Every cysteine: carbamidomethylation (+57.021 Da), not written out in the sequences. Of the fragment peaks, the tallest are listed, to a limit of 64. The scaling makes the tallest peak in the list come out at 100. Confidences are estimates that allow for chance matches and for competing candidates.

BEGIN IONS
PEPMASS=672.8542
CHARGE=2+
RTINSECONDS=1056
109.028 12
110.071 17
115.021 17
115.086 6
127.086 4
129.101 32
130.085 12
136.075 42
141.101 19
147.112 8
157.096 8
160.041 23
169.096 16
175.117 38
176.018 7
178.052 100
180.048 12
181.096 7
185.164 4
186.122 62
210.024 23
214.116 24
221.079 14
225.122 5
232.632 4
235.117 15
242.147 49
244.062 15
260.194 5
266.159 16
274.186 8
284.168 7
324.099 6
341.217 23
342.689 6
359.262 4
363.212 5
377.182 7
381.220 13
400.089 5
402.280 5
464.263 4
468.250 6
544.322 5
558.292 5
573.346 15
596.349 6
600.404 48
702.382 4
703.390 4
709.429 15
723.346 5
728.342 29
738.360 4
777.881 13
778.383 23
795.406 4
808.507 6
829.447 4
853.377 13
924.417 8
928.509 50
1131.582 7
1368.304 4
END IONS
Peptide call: NVYCVIKSPHK
Estimated confidence: very strong, 99%
Modified residues: only the fixed ones
Calculated mass: 1343.7020 Da
Share of listed intensity explained: 29%
Bonds covered: 9 of 10
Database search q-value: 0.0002
Protein's organism: Streptomyces coelicolor
Measured neutral mass: 1343.694 Da
Stretches of unproven order: N1-V2
Peak labels: imm. H (110.071); y1-H2O (129.101); y1-NH3 (130.085); imm. Y (136.075); y1 (147.112); a2 (186.122); b2 (214.116); y2-H2O (266.159); y2 (284.168); y3-H2O (363.212); b3 (377.182); y3 (381.220); y4 (468.250); y5 (596.349); y6 (709.429); y7 (808.507); y9 (1131.582)

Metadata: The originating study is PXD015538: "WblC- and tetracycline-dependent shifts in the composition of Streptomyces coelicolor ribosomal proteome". The sample under study is from Streptomyces coelicolor A3(2). Sample details: strain: A3(2); material: 70S ribosome fraction; genotype: wild type; treatment: untreated. Digestion enzyme: trypsin. Instrument: Q Exactive, HCD.